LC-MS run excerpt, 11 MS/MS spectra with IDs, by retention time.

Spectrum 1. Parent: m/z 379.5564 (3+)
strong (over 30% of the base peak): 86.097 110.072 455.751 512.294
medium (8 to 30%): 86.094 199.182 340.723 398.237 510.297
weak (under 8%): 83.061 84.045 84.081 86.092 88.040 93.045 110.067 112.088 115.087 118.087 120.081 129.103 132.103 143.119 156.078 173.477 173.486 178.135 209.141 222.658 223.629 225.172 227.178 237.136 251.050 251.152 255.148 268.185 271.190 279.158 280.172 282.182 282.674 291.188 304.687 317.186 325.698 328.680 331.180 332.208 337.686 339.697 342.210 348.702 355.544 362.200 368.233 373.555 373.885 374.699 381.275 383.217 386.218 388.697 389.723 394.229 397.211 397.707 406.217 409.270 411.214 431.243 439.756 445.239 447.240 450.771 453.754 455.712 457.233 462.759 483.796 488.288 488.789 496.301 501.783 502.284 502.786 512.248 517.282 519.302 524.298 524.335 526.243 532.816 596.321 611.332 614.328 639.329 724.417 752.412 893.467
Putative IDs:
- LIDDRRIHV (very strong)
Mods: none; Molecular formula: C49H85N17O14
Interpreted peaks: y1 118.087; y2 255.148; y3 368.233; y4 524.335; y5++ 340.723; y6++ 398.237; y7++ 455.751; y8++ 512.294; b2 227.178; b3 342.210; b4 457.233; b8++ 510.297; y2-H2O 237.136; y5-NH3++ 332.208; y6-NH3++ 389.723; y7-NH3 893.467; y7-NH3++ 447.240; b6-NH3 752.412; b8-NH3++ 501.783; a2 199.182; prec-H2O+++ 373.555; prec-NH3+++ 373.885; int(IH) 251.152; imm(L/I) 86.097; imm(D) 88.040; imm(H) 110.072; imm(R-NH3) 112.088

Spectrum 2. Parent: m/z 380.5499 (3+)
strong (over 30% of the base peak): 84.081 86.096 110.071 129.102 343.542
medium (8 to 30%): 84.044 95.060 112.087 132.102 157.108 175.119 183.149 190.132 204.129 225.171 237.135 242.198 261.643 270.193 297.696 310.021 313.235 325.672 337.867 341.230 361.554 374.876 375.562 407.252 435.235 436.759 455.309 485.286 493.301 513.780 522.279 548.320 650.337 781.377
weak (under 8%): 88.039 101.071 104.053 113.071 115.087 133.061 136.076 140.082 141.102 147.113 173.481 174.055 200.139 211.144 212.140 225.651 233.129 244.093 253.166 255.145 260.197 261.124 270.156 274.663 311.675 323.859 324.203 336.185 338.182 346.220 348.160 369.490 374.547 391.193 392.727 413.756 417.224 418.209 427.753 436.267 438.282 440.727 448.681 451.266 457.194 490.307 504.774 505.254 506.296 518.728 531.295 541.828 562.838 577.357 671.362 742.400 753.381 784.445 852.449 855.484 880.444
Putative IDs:
- RLHDQMVKI (very strong)
Mods: none; Molecular formula: C49H86N16O13S
Interpreted peaks: y1 132.102; y2 260.197; y4 490.307; b2 270.193; b3 407.252; b3++ 204.129; b4 522.279; b4++ 261.643; b5 650.337; b5++ 325.672; b6 781.377; b6++ 391.193; b7 880.444; b7++ 440.727; b8++ 504.774; b2-NH3 253.166; b4-NH3 505.254; a2 242.198; a6 753.381; a7 852.449; prec-H2O+++ 374.547; prec-NH3+++ 374.876; imm(Q-NH3) 84.044; imm(K-NH3) 84.081; imm(L/I) 86.096; imm(D) 88.039; imm(Q) 101.071; imm(M) 104.053; imm(H) 110.071; imm(R-NH3) 112.087
Likely co-fragmented peptide: RIAPRPYRL, 3+, precursor 381.24. Ions: b3 341.230; b4 438.282; y3 451.266; y4 548.320

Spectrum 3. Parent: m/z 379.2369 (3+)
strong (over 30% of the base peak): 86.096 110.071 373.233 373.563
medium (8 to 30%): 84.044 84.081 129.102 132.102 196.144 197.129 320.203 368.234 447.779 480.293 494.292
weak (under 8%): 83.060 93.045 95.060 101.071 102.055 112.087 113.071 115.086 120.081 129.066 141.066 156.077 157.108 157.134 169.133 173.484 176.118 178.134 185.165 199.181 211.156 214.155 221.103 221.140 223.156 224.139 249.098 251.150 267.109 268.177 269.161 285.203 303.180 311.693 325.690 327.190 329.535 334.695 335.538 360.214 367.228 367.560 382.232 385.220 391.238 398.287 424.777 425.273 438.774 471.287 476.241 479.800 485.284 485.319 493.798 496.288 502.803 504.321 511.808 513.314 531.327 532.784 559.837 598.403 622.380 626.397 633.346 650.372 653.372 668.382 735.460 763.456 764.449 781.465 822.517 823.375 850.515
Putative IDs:
- QLIKRVEHL (very strong)
Mods: none; Molecular formula: C51H90N16O13
Interpreted peaks: y1 132.102; y2 269.161; y5 653.372; y5++ 327.190; y6 781.465; y6++ 391.238; y7++ 447.779; y8++ 504.321; b8++ 502.803; y2-H2O 251.150; y6-H2O 763.456; y6-H2O++ 382.232; y7-H2O++ 438.774; b2-H2O 224.139; b7-NH3 850.515; b7-H2O++ 425.273; b8-H2O++ 493.798; b8-NH3++ 494.292; a1 101.071; a2 214.155; prec-H2O+++ 373.233; prec-NH3+++ 373.563; int(EH-H2O) 249.098; int(EH) 267.109; int(KR) 285.203; int(RVE) 385.220; int(IKR) 398.287; int(KRVE) 513.314; imm(E-H2O) 84.044; imm(K-NH3) 84.081; imm(L/I) 86.096; imm(E) 102.055; imm(H) 110.071; imm(R-NH3) 112.087

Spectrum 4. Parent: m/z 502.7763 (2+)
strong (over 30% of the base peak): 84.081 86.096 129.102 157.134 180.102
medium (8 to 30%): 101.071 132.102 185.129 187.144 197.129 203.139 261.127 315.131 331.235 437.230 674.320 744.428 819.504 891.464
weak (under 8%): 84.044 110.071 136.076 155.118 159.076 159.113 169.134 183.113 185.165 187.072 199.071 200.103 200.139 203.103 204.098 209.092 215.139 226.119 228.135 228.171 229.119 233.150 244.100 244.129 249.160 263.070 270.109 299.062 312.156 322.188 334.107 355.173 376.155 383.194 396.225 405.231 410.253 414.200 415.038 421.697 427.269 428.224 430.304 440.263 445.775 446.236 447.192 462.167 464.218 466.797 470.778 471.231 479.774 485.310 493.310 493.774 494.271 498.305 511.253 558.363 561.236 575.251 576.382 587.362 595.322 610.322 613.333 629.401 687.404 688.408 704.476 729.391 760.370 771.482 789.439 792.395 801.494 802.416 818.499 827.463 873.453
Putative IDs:
- LM(ox)DAQVKAI (very strong)
Mods: oxidation on M2; Molecular formula: C43H77N11O14S
Interpreted peaks: y1 132.102; y2 203.139; y3 331.235; y4 430.304; y5 558.363; y6 629.401; y7 744.428; y8 891.464; y8++ 446.236; b2 261.127; b3 376.155; b4 447.192; b5 575.251; b6 674.320; b7 802.416; b8 873.453; b8++ 437.230; y2-H2O 185.129; y8-CH4SO 827.463; b2-CH4SO 197.129; b3-CH4SO 312.156; b4-CH4SO 383.194; b5-CH4SO 511.253; b6-CH4SO 610.322; b8-H2O++ 428.224; prec-CH4SO++ 470.778; prec-H2O++ 493.774; int(DAQ) 315.131; int(M(ox)DA) 334.107; int(DAQV) 414.200; int(AQVK) 427.269; int(M(ox)DAQ) 462.167; imm(Q-NH3) 84.044; imm(K-NH3) 84.081; imm(L/I) 86.096; imm(Q) 101.071

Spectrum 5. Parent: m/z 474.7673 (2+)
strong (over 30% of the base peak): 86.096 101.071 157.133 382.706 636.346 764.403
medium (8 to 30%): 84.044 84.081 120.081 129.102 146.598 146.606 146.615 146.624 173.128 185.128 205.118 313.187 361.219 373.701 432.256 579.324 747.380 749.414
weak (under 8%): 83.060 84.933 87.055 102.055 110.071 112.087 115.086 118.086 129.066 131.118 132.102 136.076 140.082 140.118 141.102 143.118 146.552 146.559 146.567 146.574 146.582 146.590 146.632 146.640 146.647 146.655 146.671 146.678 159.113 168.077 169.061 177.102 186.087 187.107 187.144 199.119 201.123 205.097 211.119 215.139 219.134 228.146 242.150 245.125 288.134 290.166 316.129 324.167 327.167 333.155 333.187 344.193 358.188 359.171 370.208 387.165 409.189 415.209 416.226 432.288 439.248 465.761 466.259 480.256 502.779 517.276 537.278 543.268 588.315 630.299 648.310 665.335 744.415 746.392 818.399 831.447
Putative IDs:
- ALQGFARSV (very strong)
Mods: none; Molecular formula: C42H69N13O12
Interpreted peaks: y1 118.086; y2 205.118; y3 361.219; y4 432.256; y5 579.324; y5++ 290.166; y6 636.346; y7 764.403; y7++ 382.706; y8++ 439.248; b2 185.128; b3 313.187; b4 370.208; b5 517.276; b6 588.315; b7 744.415; b8 831.447; b8++ 416.226; y2-H2O 187.107; y3-NH3 344.193; y7-H2O 746.392; y7-NH3 747.380; y7-H2O++ 373.701; a2 157.133; prec-H2O++ 465.761; int(GF-CO) 177.102; int(QG) 186.087; int(GF) 205.097; int(AR) 228.146; int(LQ) 242.150; int(QGF) 333.155; imm(Q-NH3) 84.044; imm(L/I) 86.096; imm(Q) 101.071; imm(R-NH3) 112.087; imm(F) 120.081; prec-H2O++ iso1 466.259

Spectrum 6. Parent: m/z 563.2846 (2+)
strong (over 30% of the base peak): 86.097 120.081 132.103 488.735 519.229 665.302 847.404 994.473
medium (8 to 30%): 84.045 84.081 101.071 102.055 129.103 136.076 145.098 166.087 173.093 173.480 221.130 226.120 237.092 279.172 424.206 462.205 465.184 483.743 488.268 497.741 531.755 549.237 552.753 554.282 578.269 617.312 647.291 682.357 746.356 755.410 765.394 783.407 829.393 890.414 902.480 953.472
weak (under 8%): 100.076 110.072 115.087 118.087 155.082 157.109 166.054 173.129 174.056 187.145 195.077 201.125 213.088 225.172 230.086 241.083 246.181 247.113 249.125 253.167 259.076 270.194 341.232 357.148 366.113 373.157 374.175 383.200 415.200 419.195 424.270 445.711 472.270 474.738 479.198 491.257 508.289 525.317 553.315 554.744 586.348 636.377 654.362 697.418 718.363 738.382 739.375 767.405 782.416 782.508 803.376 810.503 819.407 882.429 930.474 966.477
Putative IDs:
- RLAM(ox)EETFL (very strong)
Mods: oxidation on M4; Molecular formula: C49H80N12O16S
Interpreted peaks: y1 132.103; y2 279.172; b2 270.194; b3 341.232; b4 488.268; b5 617.312; b6 746.356; b7 847.404; b7++ 424.206; b8 994.473; b8++ 497.741; y4-H2O 491.257; b2-NH3 253.167; b4-CH4SO 424.270; b5-CH4SO 553.315; b6-CH4SO 682.357; b7-CH4SO 783.407; b7-H2O 829.393; b7-H2O++ 415.200; b8-CH4SO 930.474; b8-H2O++ 488.735; a6 718.363; a7 819.407; a8 966.477; prec-H2O++ 554.282; int(TF-CO) 221.130; int(TF) 249.125; imm(E-H2O) 84.045; imm(L/I) 86.097; imm(E) 102.055; imm(F) 120.081

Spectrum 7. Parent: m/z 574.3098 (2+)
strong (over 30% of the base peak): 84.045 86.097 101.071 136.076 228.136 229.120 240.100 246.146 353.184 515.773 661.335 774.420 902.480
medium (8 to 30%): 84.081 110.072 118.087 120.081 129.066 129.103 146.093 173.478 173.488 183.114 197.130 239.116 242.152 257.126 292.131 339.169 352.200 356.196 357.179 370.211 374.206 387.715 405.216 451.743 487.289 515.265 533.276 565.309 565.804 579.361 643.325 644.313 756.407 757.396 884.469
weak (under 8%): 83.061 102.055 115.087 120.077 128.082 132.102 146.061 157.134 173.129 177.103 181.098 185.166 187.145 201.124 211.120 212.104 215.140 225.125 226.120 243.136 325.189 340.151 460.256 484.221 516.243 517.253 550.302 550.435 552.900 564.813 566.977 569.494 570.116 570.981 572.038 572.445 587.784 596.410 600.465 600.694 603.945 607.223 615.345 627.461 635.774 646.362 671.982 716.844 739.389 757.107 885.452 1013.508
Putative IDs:
- QQLYQIQQV (very strong)
Mods: none; Molecular formula: C51H82N14O16
Interpreted peaks: y1 118.087; y2 246.146; y3 374.206; y4 487.289; y5 615.345; b2 257.126; b3 370.211; b4 533.276; b5 661.335; b6 774.420; b7 902.480; y2-H2O 228.136; y2-NH3 229.120; y3-H2O 356.196; y3-NH3 357.179; b2-H2O 239.116; b2-NH3 240.100; b3-H2O 352.200; b3-NH3 353.184; b4-H2O 515.265; b5-H2O 643.325; b5-NH3 644.313; b6-H2O 756.407; b6-NH3 757.396; b7-H2O 884.469; b7-NH3 885.452; b8-NH3 1013.508; a1 101.071; prec-H2O++ 565.309; prec-NH3++ 565.804; int(QL) 242.152; int(YQ) 292.131; int(QLY) 405.216; imm(Q-NH3) 84.045; imm(L/I) 86.097; imm(Y) 136.076

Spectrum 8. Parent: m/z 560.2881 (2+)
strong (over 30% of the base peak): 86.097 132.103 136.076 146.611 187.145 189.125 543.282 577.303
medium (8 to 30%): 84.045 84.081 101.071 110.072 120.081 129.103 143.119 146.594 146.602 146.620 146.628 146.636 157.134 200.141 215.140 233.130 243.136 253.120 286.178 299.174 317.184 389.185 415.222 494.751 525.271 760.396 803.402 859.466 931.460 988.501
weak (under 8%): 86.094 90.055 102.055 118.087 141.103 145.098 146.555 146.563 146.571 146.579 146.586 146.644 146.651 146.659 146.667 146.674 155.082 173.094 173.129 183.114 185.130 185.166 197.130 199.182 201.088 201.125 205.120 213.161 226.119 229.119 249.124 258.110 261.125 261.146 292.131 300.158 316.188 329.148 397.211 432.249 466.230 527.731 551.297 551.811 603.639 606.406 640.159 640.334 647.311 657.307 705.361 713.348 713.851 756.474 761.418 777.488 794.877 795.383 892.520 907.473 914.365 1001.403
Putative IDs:
- TLAEQPYQGL (very strong)
Mods: none; Molecular formula: C50H78N12O17
Interpreted peaks: y1 132.103; y2 189.125; y3 317.184; y5 577.303; y6 705.361; b2 215.140; b3 286.178; b4 415.222; b5 543.282; b6 640.334; b7 803.402; b8 931.460; y3-H2O 299.174; y3-NH3 300.158; b2-H2O 197.130; b4-H2O 397.211; b5-H2O 525.271; a2 187.145; int(LA-CO) 157.134; int(AE-CO) 173.094; int(LA) 185.130; int(AE) 201.088; int(QP) 226.119; int(PY-CO) 233.130; int(EQ) 258.110; int(PY) 261.125; int(YQ) 292.131; int(AEQ) 329.148; int(QPY) 389.185; imm(E-H2O) 84.045; imm(L/I) 86.097; imm(Q) 101.071; imm(E) 102.055; imm(Y) 136.076

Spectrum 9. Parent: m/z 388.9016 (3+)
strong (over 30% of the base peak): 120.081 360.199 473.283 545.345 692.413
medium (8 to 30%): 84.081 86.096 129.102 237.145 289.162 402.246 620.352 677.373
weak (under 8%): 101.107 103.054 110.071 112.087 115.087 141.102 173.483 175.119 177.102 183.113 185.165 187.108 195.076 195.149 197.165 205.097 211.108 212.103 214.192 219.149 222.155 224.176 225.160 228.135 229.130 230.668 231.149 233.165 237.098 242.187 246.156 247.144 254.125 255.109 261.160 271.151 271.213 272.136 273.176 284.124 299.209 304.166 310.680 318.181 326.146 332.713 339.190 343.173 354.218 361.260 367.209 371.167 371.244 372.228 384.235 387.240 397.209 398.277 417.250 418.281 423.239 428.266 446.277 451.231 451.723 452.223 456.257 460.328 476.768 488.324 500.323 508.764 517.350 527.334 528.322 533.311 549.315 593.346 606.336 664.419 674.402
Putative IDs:
- KLFVGFLNRA (very strong)
Mods: none; Molecular formula: C56H89N15O12
Interpreted peaks: y2 246.156; y3 360.199; y4 473.283; y4++ 237.145; y5 620.352; y5++ 310.680; y6 677.373; y6++ 339.190; b2 242.187; b4 488.324; b5 545.345; b5++ 273.176; b6 692.413; y2-NH3 229.130; y3-NH3 343.173; y4-NH3 456.257; b2-H2O 224.176; b2-NH3 225.160; b3-H2O 371.244; b3-NH3 372.228; b5-H2O 527.334; b5-NH3 528.322; b6-H2O 674.402; a1 101.107; a2 214.192; a3 361.260; a4 460.328; a5 517.350; a6 664.419; int(GF-CO) 177.102; int(GF) 205.097; int(FV-CO) 219.149; int(LN) 228.135; int(LF-CO) 233.165; int(FV) 247.144; int(LF) 261.160; int(NR) 271.151; int(FVG) 304.166; int(GFL) 318.181; int(LNR) 384.235; int(LFVG) 417.250; int(FVGF) 451.231; imm(K-NH3) 84.081; imm(L/I) 86.096; imm(R-NH3) 112.087; imm(F) 120.081

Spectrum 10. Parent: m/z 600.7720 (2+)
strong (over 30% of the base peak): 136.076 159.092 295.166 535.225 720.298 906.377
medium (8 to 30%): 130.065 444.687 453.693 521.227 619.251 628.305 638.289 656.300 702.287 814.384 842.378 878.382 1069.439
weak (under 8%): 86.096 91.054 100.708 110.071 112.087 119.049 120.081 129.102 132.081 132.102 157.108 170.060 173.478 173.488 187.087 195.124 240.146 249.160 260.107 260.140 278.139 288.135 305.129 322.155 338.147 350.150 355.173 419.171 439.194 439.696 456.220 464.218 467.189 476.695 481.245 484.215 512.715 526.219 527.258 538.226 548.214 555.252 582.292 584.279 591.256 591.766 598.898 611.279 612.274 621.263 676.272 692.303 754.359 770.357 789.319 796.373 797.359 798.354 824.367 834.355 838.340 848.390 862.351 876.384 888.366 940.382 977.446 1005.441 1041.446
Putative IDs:
- RM(ox)DEATWYL (very strong)
Mods: oxidation on M2; Molecular formula: C53H77N13O17S
Interpreted peaks: y1 132.102; y2 295.166; y3 481.245; y4 582.292; b3 419.171; b4 548.214; b5 619.251; b6 720.298; b7 906.377; b7++ 453.693; b8 1069.439; b8++ 535.225; b2-CH4SO 240.146; b3-CH4SO 355.173; b4-CH4SO 484.215; b5-CH4SO 555.252; b6-CH4SO 656.300; b6-H2O 702.287; b7-CH4SO 842.378; b7-H2O 888.366; b7-H2O++ 444.687; b8-CH4SO 1005.441; b8-H2O++ 526.219; a5 591.256; a6 692.303; a7 878.382; a8 1041.446; prec-H2O++ 591.766; int(TW-CO) 260.140; int(TW) 288.135; int(WY-CO) 322.155; int(WY) 350.150; imm(L/I) 86.096; imm(R-NH3) 112.087; imm(Y) 136.076; imm(W) 159.092

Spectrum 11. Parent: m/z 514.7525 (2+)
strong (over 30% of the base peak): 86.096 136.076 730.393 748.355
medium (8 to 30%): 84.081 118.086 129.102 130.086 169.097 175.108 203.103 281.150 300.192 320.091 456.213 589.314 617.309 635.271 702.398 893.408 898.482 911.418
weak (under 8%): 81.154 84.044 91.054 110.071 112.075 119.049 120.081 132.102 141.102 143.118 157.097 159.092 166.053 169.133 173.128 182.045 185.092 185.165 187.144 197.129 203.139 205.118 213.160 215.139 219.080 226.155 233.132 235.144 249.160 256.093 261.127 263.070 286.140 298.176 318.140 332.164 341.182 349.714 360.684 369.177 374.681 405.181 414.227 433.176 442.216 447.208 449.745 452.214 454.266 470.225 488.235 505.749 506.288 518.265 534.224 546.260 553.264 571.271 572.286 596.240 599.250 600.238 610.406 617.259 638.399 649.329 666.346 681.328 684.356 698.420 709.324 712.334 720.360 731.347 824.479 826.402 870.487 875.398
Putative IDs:
- TTLGDM(ox)IYV (very strong)
Mods: oxidation on M6; Molecular formula: C45H73N9O16S
Interpreted peaks: y1 118.086; y2 281.150; y7 826.402; b2 203.103; b5 488.235; b6 635.271; b7 748.355; b8 911.418; b2-H2O 185.092; b3-H2O 298.176; b5-H2O 470.225; b6-CH4SO 571.271; b6-H2O 617.259; b7-CH4SO 684.356; b8-H2O 893.408; a2 175.108; a7 720.360; prec-H2O++ 505.749; int(TL-CO) 187.144; int(TL-H2O) 197.129; int(TL) 215.139; int(M(ox)I-CO) 233.132; int(M(ox)I) 261.127; int(DM(ox)) 263.070; int(LGD) 286.140; int(GDM(ox)) 320.091; int(LGDM(ox)) 433.176; imm(L/I) 86.096; imm(Y) 136.076
Likely co-fragmented peptide: RMLSELPAL, 2+, precursor 515.29. Ions: y1 132.102; y2 203.139; y3 300.192; b5 617.309; b6 730.393; b8 898.482

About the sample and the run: The analysed material came from Homo sapiens. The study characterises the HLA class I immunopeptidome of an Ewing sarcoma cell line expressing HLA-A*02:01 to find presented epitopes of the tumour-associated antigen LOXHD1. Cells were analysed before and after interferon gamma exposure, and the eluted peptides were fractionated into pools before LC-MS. Sample conditions: run type: fraction series; strain: SK-N-MC expressing HLA-A*02:01; material: cells; health: Ewing sarcoma; treatment: interferon gamma; dose: 100 IU/mL; time: 24 h; extract: HLA class I peptides (bb7.2 immunoprecipitation); fraction: 7. No protease was used to prepare these peptides. The mass spectrometer used was Orbitrap Fusion, with HCD as the fragmentation method.